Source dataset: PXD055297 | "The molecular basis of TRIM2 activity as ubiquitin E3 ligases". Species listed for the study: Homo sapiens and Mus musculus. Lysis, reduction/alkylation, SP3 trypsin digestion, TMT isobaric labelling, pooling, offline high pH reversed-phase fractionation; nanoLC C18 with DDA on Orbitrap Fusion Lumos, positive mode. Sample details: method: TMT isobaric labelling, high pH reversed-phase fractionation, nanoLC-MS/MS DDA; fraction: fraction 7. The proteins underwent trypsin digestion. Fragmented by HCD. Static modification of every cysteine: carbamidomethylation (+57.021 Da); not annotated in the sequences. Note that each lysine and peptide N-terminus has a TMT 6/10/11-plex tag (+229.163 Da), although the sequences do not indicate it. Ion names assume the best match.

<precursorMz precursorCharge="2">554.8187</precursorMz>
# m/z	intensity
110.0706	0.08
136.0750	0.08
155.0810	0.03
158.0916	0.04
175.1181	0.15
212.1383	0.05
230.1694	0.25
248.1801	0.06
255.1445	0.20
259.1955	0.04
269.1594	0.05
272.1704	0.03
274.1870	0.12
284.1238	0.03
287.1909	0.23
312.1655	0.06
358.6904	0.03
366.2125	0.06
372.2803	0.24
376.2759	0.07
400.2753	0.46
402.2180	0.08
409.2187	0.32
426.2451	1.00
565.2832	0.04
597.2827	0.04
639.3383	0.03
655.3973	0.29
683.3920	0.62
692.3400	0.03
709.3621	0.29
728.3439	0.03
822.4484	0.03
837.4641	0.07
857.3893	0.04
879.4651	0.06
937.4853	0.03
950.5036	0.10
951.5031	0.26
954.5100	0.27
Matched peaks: 175.1181 y(1) +R | 272.1704 y(2) +P | 426.2451 y(4) +PG | 709.3621 y(7) +PGE | 822.4484 y(8) +L | 287.1909 b(1) +G | 400.2753 b(2) +L | 683.3920 b(5) +PGE | 837.4641 b(7) +PG | 158.0916 y(1)-17 | 255.1445 y(2)-17 | 312.1655 y(3)-17 | 409.2187 y(4)-17 | 692.3400 y(7)-17 | 259.1955 a(1) | 372.2803 a(2) | 655.3973 a(5) | 155.0810 int. PG | 284.1238 int. PGE | 230.1694 intact tag
Leading candidate: GLPGEPGPR
Est. probability: 0.98
Molecular formula: C46[13C]4H82N13[15N]O14; Intensity explained: 73%; Cleavages seen: 5 of 8; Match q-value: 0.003